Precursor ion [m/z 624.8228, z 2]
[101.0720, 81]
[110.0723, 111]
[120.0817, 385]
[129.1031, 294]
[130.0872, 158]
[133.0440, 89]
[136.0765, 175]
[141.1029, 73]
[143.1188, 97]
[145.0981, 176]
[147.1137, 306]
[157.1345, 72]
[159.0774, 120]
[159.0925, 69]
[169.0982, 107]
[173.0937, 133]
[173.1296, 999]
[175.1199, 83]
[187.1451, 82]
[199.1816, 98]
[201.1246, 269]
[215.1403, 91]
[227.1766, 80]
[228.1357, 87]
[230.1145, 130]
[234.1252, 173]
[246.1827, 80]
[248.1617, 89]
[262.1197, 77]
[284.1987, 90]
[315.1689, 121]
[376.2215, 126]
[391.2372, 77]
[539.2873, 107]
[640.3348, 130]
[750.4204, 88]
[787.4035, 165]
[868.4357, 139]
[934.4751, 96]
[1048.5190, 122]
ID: SINFFTYGATK 99%
Monoisotopic mass: 1247.6186 Da
Precursor mass error: +9.9 ppm
Share of listed intensity explained: 71%
Bond coverage: 8 of 10
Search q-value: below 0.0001
Order taken from the database: S1-I2, G8-A9
Interpreted peaks: imm. F (120.0817); y1-H2O (129.1031); y1-NH3 (130.0872); imm. Y (136.0765); int. AT-CO (145.0981); y1 (147.1137); int. AT (173.0937); a2 (173.1296); b2 (201.1246); int. IN (228.1357); int. GAT (230.1145); int. NF-CO (234.1252); y2 (248.1617); int. NF (262.1197); b3 (315.1689); y4 (376.2215); y5 (539.2873); y6 (640.3348); y7 (787.4035); y8 (934.4751); y9 (1048.5190)

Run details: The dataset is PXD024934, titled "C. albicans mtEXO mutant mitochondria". Sampled organism(s): Candida albicans. Digest: trypsin. The fragmentation method was HCD, and the measurements were made on LTQ Orbitrap Elite.